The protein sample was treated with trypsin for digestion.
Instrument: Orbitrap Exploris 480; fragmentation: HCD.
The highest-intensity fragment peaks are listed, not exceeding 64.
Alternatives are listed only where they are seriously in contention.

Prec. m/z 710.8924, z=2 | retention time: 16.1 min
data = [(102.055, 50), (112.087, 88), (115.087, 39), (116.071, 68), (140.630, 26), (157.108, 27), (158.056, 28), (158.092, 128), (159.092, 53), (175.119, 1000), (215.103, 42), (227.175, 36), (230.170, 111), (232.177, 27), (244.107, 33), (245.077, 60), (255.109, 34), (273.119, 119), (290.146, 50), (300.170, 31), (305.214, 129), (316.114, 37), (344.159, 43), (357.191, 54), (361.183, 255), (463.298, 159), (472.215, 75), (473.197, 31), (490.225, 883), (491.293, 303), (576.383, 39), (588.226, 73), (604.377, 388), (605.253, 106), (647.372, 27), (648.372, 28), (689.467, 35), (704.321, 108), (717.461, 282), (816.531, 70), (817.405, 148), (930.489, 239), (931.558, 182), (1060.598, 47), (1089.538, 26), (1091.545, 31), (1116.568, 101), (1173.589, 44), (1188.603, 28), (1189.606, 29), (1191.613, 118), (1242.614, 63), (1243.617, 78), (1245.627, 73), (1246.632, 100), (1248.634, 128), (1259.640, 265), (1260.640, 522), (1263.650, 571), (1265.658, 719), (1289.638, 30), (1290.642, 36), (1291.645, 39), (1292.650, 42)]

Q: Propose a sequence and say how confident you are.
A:
- (tmtpro)-WLIVDEADR (prob. 99%)

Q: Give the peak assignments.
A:
m/z 175.119: y1
m/z 490.225: y4
m/z 604.377: b2
m/z 491.293: b1
m/z 717.461: b3
m/z 361.183: y3
m/z 930.489: y8
m/z 931.558: b5
m/z 463.298: a1
m/z 817.405: y7
m/z 305.214: intact tag
m/z 158.092: y1-NH3
m/z 273.119: y2-NH3
m/z 704.321: y6
m/z 605.253: y5
m/z 112.087: imm. R-NH3
m/z 472.215: y4-H2O
m/z 588.226: y5-NH3
m/z 816.531: b4
m/z 245.077: internal DE
m/z 159.092: imm. W
m/z 102.055: imm. E
m/z 290.146: y2
m/z 1060.598: b6
m/z 344.159: y3-NH3
m/z 215.103: internal VD
m/z 576.383: a2
m/z 316.114: internal DEA
m/z 227.175: internal LI
m/z 689.467: a3
m/z 473.197: y4-NH3
m/z 157.108: y1-H2O